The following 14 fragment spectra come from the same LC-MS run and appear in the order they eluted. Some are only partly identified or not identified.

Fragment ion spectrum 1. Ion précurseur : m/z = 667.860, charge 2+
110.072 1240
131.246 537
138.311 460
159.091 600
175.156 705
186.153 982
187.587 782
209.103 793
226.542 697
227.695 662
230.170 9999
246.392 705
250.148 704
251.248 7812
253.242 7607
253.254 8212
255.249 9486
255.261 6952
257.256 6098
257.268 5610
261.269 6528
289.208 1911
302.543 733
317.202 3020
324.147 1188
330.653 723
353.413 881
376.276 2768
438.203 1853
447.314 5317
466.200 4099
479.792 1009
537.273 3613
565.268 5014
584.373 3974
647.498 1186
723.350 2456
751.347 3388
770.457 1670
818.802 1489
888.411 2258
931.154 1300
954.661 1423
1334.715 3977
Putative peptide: [+229.1629]-SC[+45.9877]VWHAK[+229.1629] (high, 90%)
Matched peaks:
y1: 376.276
y2: 447.314
y3: 584.373
y4: 770.457
b1: 317.202
b2: 466.200
b3: 565.268
b4: 751.347
b5: 888.411
a1: 289.208
a2: 438.203
a3: 537.273
a4: 723.350
parent: 1334.715
H immonium: 110.072
W immonium: 159.091
tag ion: 230.170

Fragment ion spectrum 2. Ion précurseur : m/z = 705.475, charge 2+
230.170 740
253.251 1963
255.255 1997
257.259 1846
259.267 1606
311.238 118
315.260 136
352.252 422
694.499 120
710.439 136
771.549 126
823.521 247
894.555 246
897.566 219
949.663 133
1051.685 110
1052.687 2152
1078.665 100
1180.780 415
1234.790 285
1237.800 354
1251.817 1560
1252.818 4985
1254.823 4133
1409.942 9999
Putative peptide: unknown

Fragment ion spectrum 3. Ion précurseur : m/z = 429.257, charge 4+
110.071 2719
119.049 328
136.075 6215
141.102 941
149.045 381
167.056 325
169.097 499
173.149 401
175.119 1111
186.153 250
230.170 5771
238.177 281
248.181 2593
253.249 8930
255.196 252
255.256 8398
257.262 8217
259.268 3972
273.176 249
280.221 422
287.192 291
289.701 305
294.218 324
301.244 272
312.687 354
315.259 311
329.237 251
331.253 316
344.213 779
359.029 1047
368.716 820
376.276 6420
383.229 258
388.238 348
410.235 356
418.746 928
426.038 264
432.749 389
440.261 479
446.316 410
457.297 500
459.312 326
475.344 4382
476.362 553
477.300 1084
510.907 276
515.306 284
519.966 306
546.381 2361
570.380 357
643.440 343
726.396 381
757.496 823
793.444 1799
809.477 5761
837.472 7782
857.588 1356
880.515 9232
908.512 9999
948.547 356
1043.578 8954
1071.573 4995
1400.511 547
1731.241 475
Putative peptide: [+229.1629]-K[+229.1629]C[+45.9877]TAYPAVK[+229.1629] (high, 90%)
Matched peaks:
y1: 376.276
y2: 475.344
y2(2+): 238.177
y3: 546.381
y4: 643.440
b1(2+): 294.218
b2(2+): 368.716
b3: 837.472
b4: 908.512
b5: 1071.573
b3-18(2+): 410.235
a3: 809.477
a4: 880.515
a5: 1043.578
Y immonium: 136.075
tag ion: 230.170

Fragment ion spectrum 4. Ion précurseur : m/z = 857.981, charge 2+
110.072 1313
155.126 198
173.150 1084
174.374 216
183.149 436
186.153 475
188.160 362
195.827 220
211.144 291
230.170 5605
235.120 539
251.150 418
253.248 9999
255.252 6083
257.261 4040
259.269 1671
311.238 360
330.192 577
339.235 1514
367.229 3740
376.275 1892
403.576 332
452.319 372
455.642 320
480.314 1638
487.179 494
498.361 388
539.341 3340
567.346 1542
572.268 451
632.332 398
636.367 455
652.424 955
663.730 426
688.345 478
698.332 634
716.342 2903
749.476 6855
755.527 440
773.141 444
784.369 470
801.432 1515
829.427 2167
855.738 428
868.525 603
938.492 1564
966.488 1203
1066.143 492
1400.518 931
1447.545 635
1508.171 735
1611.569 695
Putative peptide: [+229.1629]-HLSC[+45.9877]LHPIYK[+229.1629] (high, 90%)
Matched peaks:
y1: 376.275
y2: 539.341
y3: 652.424
y4: 749.476
b1: 367.229
b2: 480.314
b3: 567.346
b4: 716.342
b5: 829.427
b6: 966.488
b4-18: 698.332
a1: 339.235
a2: 452.319
a4: 688.345
a5: 801.432
a6: 938.492
int SC[+45.9877]LH: 487.179
H immonium: 110.072
tag ion: 230.170

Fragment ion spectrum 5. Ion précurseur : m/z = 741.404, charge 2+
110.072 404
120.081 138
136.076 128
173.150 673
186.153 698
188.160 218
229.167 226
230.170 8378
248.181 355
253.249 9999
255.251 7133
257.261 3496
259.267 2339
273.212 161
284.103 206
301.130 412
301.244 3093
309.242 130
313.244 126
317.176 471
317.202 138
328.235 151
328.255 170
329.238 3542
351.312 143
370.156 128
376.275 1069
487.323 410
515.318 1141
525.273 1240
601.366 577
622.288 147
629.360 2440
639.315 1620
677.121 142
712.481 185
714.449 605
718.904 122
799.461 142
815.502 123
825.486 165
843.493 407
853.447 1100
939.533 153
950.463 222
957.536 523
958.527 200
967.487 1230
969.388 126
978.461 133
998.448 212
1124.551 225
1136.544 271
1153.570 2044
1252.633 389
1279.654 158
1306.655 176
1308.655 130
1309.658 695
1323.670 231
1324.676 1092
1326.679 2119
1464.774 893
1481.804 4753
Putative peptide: [+229.1629]-VWNLTNC[+45.9877]K[+229.1629] (high, 90%)
Matched peaks:
y1: 376.275
y2: 525.273
y3: 639.315
y5: 853.447
y6: 967.487
y7: 1153.570
b1: 329.238
b2: 515.318
b3: 629.360
b5: 843.493
b6: 957.536
y3-17: 622.288
y6-17: 950.463
y7-17: 1136.544
b5-18: 825.486
b6-18: 939.533
a1: 301.244
a2: 487.323
a3: 601.366
a5: 815.502
parent: 1481.804
tag ion: 230.170

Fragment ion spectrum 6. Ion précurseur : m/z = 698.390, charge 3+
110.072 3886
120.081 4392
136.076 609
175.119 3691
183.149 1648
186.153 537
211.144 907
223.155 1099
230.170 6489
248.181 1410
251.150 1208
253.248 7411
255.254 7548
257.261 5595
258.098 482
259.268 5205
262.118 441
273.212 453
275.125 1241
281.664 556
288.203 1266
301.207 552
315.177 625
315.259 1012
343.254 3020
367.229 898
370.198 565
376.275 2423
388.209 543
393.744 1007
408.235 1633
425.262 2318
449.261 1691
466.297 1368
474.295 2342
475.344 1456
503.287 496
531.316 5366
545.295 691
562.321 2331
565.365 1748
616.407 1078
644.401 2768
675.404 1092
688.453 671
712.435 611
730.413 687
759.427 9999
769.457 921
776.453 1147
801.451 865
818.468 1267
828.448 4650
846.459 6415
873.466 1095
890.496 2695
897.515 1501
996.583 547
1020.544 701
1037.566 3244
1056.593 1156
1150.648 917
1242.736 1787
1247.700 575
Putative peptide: (tmt)-LMGLDSPLFNTLHHIR (very high, 99%)
Explained intensity: 63%
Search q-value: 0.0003
Matched peaks:
y1: 175.119
y2: 288.203
y3: 425.262
y4: 562.321
y4(2+): 281.664
y5: 675.404
y6: 776.453
y7: 890.496
y8: 1037.566
y9: 1150.648
y10: 1247.700
b1: 343.254
b2: 474.295
b3: 531.316
b4: 644.401
b5: 759.427
b6: 846.459
b8: 1056.593
y3-17: 408.235
y4-17: 545.295
y7-17: 873.466
y8-17: 1020.544
b6-18: 828.448
a1: 315.259
a4: 616.407
a6: 818.468
int PL-28: 183.149
int PL: 211.144
int LH-28: 223.155
int LH: 251.150
int FN: 262.118
int HH: 275.125
int LHH: 388.209
H immonium: 110.072
F immonium: 120.081
tag ion: 230.170

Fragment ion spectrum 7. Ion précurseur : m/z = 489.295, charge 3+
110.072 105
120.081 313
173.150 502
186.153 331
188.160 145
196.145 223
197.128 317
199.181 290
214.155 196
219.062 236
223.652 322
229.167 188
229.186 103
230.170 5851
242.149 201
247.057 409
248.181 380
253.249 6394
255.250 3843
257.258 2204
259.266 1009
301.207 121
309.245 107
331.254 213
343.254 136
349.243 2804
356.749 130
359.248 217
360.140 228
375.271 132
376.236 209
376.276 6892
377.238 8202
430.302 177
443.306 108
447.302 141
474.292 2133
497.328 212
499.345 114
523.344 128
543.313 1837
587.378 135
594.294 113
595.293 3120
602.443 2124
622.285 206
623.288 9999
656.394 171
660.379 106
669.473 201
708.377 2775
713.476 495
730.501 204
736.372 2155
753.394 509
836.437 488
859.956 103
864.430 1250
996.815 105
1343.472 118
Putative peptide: [+229.1629]-FPC[+45.9877]IQIIK[+229.1629] (high, 90%)
Matched peaks:
y1: 376.276
y3: 602.443
y4: 730.501
b1: 377.238
b2: 474.292
b3: 623.288
b4: 736.372
b5: 864.430
y1-17: 359.248
y4-17: 713.476
a1: 349.243
a3: 595.293
a4: 708.377
a5: 836.437
int IQ-28: 214.155
int PC[+45.9877]-28: 219.062
int IQ: 242.149
int PC[+45.9877]: 247.057
int PC[+45.9877]I: 360.140
F immonium: 120.081
tag ion: 230.170

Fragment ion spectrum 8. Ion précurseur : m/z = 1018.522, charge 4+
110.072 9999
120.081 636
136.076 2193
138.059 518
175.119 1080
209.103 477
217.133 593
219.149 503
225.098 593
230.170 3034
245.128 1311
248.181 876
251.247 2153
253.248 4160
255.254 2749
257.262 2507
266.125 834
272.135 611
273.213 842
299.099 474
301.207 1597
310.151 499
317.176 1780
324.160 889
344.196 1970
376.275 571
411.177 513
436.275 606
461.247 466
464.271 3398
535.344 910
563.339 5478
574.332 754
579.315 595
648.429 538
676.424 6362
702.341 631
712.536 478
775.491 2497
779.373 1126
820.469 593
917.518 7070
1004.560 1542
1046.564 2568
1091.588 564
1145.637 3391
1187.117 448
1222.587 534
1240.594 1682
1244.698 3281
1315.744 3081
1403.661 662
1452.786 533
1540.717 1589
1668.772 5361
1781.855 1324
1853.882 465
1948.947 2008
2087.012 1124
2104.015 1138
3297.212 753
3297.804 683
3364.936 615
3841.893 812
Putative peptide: [+229.1629]-AYVIVNDSC[+45.9877]YHQLVSHWLNTHAVVEPFVIATNR (high, 90%)
Matched peaks:
y1: 175.119
y4: 461.247
y5: 574.332
y7: 820.469
y8: 917.518
y9: 1046.564
y10: 1145.637
y11: 1244.698
y12: 1315.744
y13: 1452.786
b1: 301.207
b2: 464.271
b3: 563.339
b4: 676.424
b5: 775.491
b7: 1004.560
b8: 1091.588
b9: 1240.594
b10: 1403.661
b11: 1540.717
b12: 1668.772
b13: 1781.855
b16(3+): 702.341
y2-17: 272.135
b9-18: 1222.587
b16-18: 2087.012
a1: 273.213
a2: 436.275
a3: 535.344
a4: 648.429
int HA: 209.103
int PF-28: 217.133
int SH: 225.098
int PF: 245.128
int HQ: 266.125
int THA: 310.151
int PFV: 344.196
int SHW: 411.177
H immonium: 110.072
F immonium: 120.081
Y immonium: 136.076
tag ion: 230.170

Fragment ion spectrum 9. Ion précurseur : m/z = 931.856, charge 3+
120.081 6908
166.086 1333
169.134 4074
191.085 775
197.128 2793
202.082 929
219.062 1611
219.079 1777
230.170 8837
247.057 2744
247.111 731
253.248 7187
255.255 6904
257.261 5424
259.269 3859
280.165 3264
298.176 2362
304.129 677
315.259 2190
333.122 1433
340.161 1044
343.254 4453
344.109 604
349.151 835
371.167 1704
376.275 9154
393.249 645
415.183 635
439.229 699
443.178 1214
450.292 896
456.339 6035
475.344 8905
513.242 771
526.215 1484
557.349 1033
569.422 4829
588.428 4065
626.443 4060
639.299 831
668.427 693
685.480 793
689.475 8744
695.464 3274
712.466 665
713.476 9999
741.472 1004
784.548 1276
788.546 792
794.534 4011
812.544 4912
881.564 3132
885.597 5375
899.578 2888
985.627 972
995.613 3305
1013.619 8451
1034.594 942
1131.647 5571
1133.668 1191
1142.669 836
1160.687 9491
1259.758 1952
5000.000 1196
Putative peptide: [+229.1629]-ILLGSVSNFVM[+15.9949]ANAPC[+45.9877]PVTIVK[+229.1629] (high, 90%)
Matched peaks:
y1: 376.275
y2: 475.344
y3: 588.428
y4: 689.475
y5: 788.546
y6: 885.597
y7: 1034.594
y8: 1131.647
b1: 343.254
b2: 456.339
b3: 569.422
b4: 626.443
b5: 713.476
b6: 812.544
b7: 899.578
b8: 1013.619
b9: 1160.687
b10: 1259.758
b5-18: 695.464
b6-18: 794.534
b7-18: 881.564
b8-18: 995.613
b9-18: 1142.669
a1: 315.259
a5: 685.480
a6: 784.548
a8: 985.627
int PV-28: 169.134
int M[+15.9949]A-28: 191.085
int PV: 197.128
int SN: 202.082
int PC[+45.9877]-28: 219.062
int M[+15.9949]A: 219.079
int PC[+45.9877]: 247.057
int VM[+15.9949]: 247.111
int PVT-18: 280.165
int PVT: 298.176
int M[+15.9949]AN: 333.122
int PC[+45.9877]P: 344.109
int SNF: 349.151
int PC[+45.9877]PV: 443.178
F immonium: 120.081
tag ion: 230.170

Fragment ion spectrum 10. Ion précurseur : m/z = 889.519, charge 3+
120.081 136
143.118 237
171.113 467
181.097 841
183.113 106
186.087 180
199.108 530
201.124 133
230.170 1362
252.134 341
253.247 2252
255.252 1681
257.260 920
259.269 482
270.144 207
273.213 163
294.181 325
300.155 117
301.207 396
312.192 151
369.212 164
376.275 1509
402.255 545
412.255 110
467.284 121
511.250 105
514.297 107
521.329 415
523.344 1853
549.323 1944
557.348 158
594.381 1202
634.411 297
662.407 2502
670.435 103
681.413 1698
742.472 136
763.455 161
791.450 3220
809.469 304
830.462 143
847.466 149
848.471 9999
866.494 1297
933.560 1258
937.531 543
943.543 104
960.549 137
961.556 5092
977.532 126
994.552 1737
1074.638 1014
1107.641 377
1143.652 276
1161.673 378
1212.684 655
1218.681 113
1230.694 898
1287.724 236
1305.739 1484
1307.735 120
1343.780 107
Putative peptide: (tmt)-ATFLEGIISSLPTLGAGQSAFK(tmt) (high, 90%)
Explained intensity: 85%
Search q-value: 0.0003
Matched peaks:
y1: 376.275
y2: 523.344
y3: 594.381
y4: 681.413
y5: 809.469
y6: 866.494
y7: 937.531
y8: 994.552
y9: 1107.641
y11: 1305.739
b1: 301.207
b2: 402.255
b3: 549.323
b4: 662.407
b5: 791.450
b6: 848.471
b7: 961.556
b8: 1074.638
b9: 1161.673
y8-17: 977.532
y11-18: 1287.724
b6-18: 830.462
b7-18: 943.543
b9-18: 1143.652
b10-18: 1230.694
b11-18: 1343.780
a1: 273.213
a3: 521.329
a4: 634.411
a5: 763.455
a7: 933.560
int GI-28: 143.118
int GI: 171.113
int PT-18: 181.097
int IS-18: 183.113
int GQ: 186.087
int PT: 199.108
int IS: 201.124
int LPT-18: 294.181
int LEG: 300.155
int LPT: 312.192
int PTLG: 369.212
F immonium: 120.081
tag ion: 230.170

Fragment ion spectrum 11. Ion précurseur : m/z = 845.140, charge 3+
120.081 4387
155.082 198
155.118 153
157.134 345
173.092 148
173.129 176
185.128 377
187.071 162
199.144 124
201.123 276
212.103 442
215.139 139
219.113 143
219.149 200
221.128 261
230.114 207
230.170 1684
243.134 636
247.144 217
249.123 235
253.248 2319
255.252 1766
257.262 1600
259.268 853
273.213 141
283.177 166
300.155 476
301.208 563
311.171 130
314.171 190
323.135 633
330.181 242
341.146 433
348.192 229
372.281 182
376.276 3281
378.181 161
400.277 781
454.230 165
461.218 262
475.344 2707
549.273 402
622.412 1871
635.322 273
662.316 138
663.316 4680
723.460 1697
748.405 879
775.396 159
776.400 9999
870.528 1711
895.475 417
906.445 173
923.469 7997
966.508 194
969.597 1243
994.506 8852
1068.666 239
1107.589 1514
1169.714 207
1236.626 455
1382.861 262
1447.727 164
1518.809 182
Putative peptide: [+229.1629]-AVC[+45.9877]NLFALEGATVVFTFVK[+229.1629] (high, 90%)
Matched peaks:
y1: 376.276
y2: 475.344
y3: 622.412
y4: 723.460
y5: 870.528
y6: 969.597
y7: 1068.666
y8: 1169.714
b1: 301.208
b2: 400.277
b3: 549.273
b4: 663.316
b5: 776.400
b6: 923.469
b7: 994.506
b8: 1107.589
b9: 1236.626
b6-17: 906.445
b12-18: 1447.727
a1: 273.213
a2: 372.281
a4: 635.322
a5: 748.405
a6: 895.475
a7: 966.508
int AT-18: 155.082
int AL-28: 157.134
int AT: 173.092
int TV-28: 173.129
int AL: 185.128
int EG: 187.071
int VV: 199.144
int TV: 201.123
int GAT-18: 212.103
int LE-28: 215.139
int FA: 219.113
int VF-28: 219.149
int FT-28: 221.128
int GAT: 230.114
int LE: 243.134
int VF: 247.144
int FT: 249.123
int LEG: 300.155
int ALE: 314.171
int VFT-18: 330.181
int VFT: 348.192
F immonium: 120.081
tag ion: 230.170

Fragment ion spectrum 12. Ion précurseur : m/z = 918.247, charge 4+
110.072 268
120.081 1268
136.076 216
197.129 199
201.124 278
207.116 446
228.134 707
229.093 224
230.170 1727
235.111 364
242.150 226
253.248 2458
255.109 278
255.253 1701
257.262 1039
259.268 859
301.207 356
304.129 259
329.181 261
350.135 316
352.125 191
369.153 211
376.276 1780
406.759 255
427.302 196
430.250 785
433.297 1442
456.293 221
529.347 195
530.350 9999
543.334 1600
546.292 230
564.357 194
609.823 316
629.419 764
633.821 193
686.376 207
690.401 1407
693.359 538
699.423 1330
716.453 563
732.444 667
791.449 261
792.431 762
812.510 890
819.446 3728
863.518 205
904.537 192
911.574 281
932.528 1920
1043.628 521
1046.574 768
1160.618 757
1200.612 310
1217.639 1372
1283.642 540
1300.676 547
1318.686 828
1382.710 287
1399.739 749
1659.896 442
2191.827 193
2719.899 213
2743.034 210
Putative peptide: [+229.1629]-AEIFELNNGTVQLLVTNLGC[+45.9877]TITSFSVPGK[+229.1629] (high, 90%)
Matched peaks:
y1: 376.276
y2: 433.297
y3: 530.350
y4: 629.419
y5: 716.453
y6: 863.518
b1: 301.207
b2: 430.250
b3: 543.334
b4: 690.401
b5: 819.446
b6: 932.528
b7: 1046.574
b8: 1160.618
b9: 1217.639
b10: 1318.686
y5-17: 699.423
b9-17: 1200.612
b10-18: 1300.676
b11-18: 1399.739
a5: 791.449
a6: 904.537
int VP: 197.129
int TV: 201.124
int LN: 228.134
int NN: 229.093
int QL: 242.150
int TVQ: 329.181
F immonium: 120.081
tag ion: 230.170

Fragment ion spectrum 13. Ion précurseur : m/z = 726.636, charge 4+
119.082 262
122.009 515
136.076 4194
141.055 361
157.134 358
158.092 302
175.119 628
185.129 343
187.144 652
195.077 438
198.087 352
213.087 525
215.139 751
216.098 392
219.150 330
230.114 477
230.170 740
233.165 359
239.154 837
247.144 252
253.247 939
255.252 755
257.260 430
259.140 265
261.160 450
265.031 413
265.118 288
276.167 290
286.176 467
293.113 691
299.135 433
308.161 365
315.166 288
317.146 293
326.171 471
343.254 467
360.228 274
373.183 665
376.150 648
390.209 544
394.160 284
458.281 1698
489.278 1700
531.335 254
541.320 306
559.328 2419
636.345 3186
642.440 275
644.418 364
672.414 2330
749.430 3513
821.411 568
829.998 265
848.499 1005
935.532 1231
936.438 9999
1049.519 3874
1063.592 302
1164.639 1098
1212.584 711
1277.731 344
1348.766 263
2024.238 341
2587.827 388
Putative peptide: [+229.1629]-LDTLC[+45.9877]DLYETLAITQSVIFVNTR (high, 90%)
Matched peaks:
y1: 175.119
y2: 276.167
y3: 390.209
y4: 489.278
y5: 636.345
y6: 749.430
y7: 848.499
y8: 935.532
y9: 1063.592
y10: 1164.639
y11: 1277.731
y12: 1348.766
b1: 343.254
b2: 458.281
b3: 559.328
b4: 672.414
b5: 821.411
b6: 936.438
b7: 1049.519
b8: 1212.584
y1-17: 158.092
y2-17: 259.140
y3-17: 373.183
b3-18: 541.320
a3: 531.335
a4: 644.418
int LA-28: 157.134
int LA: 185.129
int TL-28: 187.144
int QS-18: 198.087
int TL: 215.139
int QS: 216.098
int FV-28: 219.150
int TQ: 230.114
int IF-28: 233.165
int FV: 247.144
int IF: 261.160
int C[+45.9877]D: 265.031
int YE-28: 265.118
int TLA: 286.176
int YE: 293.113
int TQS-18: 299.135
int QSV: 315.166
int TQS: 317.146
int VIF: 360.228
int YET-18: 376.150
int YET: 394.160
Y immonium: 136.076
tag ion: 230.170

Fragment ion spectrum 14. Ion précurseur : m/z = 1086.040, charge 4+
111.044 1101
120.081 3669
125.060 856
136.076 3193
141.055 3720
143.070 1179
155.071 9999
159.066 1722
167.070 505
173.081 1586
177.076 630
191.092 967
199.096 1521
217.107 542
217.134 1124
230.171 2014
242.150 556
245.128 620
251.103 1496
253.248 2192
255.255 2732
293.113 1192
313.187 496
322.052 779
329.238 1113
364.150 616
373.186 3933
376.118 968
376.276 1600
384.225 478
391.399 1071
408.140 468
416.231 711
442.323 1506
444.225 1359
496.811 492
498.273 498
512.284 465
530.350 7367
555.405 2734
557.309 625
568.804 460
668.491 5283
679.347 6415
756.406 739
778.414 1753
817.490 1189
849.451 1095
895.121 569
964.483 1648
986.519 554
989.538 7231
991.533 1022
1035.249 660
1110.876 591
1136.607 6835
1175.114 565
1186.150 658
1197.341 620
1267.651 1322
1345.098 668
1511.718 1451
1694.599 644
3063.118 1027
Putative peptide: [+229.1629]-VLLLC[+45.9877]GDFMEDYEAMVPFQALQAFGITVDAVC[+45.9877]PGK[+229.1629] (high, 90%)
Matched peaks:
y1: 376.276
y3: 530.350
y4: 679.347
y5: 778.414
y6: 849.451
y7: 964.483
b1: 329.238
b2: 442.323
b3: 555.405
b4: 668.491
b5: 817.490
b7: 989.538
b8: 1136.607
b9: 1267.651
b11: 1511.718
int PF-28: 217.134
int LQ: 242.150
int PF: 245.128
int YE: 293.113
int QAL: 313.187
int C[+45.9877]GD: 322.052
int YEA: 364.150
int PFQ: 373.186
int MED: 376.118
int ALQA: 384.225
int EDY: 408.140
int PFQA: 444.225
int PFQAL: 557.309
F immonium: 120.081
Y immonium: 136.076
tag ion: 230.171

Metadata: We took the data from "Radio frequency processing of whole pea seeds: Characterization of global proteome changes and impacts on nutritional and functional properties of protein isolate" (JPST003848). Sample: Lathyrus oleraceus subsp. oleraceus. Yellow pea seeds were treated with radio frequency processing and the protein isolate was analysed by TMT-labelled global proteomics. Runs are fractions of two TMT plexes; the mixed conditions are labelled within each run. Experimental condition: material: seed protein isolate. Enzyme: trypsin. Which instrument? Q Exactive.